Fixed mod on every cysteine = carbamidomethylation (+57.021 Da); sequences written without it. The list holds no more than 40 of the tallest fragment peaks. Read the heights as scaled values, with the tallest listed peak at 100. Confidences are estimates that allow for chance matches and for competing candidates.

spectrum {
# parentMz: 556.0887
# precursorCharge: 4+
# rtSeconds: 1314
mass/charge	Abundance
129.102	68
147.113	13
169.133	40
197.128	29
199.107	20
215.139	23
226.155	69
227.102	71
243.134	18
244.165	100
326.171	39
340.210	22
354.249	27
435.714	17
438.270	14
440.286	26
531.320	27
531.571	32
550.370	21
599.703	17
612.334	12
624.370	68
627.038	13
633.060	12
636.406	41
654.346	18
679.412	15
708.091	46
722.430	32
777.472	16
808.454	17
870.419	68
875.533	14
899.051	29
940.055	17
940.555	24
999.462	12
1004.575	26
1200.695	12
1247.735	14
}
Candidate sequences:
1) VPEVPKKPVPEEKKPVPVPK	secure, 99%
PTMs: none
Molecular formula: C105H177N25O27
Theoretical neutral mass: 2220.3246 Da
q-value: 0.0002
Protein match: Titin (TTN, Q8WZ42)
Protein positions: 10243-10262
Taxon: Homo sapiens
Observed mass: 2220.326 Da
Peak assignments: 147.113 y1, 244.165 y2, 440.286 y4, 636.406 y6, 1247.735 y11, 624.370 y11++, 722.430 y13++, 899.051 y16++, 599.703 y16+++, 708.091 y19+++, 531.320 y19++++, 197.128 b2, 326.171 b3, 875.533 b8, 438.270 b8++, 1200.695 b11, 940.055 b17++, 627.038 b17+++, 129.102 y1-H2O, 226.155 y2-H2O, 777.472 y14-H2O++, 169.133 a2, 199.107 internal PE-CO, 227.102 internal PE, 354.249 internal PKK, 550.370 internal PKKPV, 612.334 internal PEEKK, 679.412 internal PEVPKK, 531.571 y19++++ isotope, 940.555 b17++ isotope

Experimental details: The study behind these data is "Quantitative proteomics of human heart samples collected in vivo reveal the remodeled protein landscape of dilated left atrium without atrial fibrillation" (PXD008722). Sample organism: Homo sapiens. The proteins underwent trypsin digestion. Peptides were fragmented with HCD and the spectra were recorded on Q Exactive.